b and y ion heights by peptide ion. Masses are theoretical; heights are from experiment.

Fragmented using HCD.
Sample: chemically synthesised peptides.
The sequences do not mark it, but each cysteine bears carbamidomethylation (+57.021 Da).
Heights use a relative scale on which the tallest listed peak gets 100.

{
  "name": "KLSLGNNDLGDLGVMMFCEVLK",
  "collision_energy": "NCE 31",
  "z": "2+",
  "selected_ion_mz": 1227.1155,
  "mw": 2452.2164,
  "msms": [[1127.569, 100, "b11"], [1498.710, 94, "y13"], [1057.488, 94, "y8"], [260.197, 92, "y2"], [842.437, 82, "b8"], [648.339, 80, "y5"], [1326.662, 74, "y11"], [1396.743, 69, "b14"], [147.113, 68, "y1"], [795.407, 65, "y6"], [926.447, 59, "y7"], [1240.653, 59, "b12"], [1213.578, 50, "y10"], [955.521, 50, "b9"], [649.341, 48, "b13^2"], [698.875, 45, "b14^2"], [359.265, 39, "y3"], [764.395, 38, "b15^2"], [242.186, 34, "b2"]]
}

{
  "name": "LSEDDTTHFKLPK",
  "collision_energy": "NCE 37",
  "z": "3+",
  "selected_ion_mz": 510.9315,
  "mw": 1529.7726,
  "msms": [[244.166, 100, "y2"], [147.113, 22, "y1"], [357.250, 14, "y3"], [201.123, 14, "b2"], [632.413, 11, "y5"], [709.352, 11, "y12^2"], [769.472, 8, "y6"], [601.314, 8, "y10^2"], [543.801, 7, "y9^2"], [485.345, 6, "y4"], [1174.537, 6, "b10"], [385.240, 5, "y6^2"], [486.287, 5, "y8^2"], [1201.621, 5, "y10"], [870.520, 4, "y7"], [665.836, 4, "y11^2"], [445.193, 4, "b4"], [435.763, 3, "y7^2"], [971.567, 3, "y8"], [1086.594, 2, "y9"]]
}

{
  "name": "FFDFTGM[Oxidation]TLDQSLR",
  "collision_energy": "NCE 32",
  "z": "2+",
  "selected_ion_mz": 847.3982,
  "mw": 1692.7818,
  "msms": [[410.171, 100, "b3"], [1036.509, 81, "y9"], [503.294, 60, "y4"], [832.452, 59, "y7"], [1137.557, 53, "y10"], [618.321, 42, "y5"], [295.144, 40, "b2"], [1399.652, 35, "y12"], [731.405, 35, "y6"], [175.119, 27, "y1"], [375.235, 21, "y3"], [1284.625, 18, "y11"], [979.488, 15, "y8"], [288.203, 12, "y2"], [658.287, 5, "b5"], [569.282, 4, "y10^2"], [642.816, 4, "y11^2"]]
}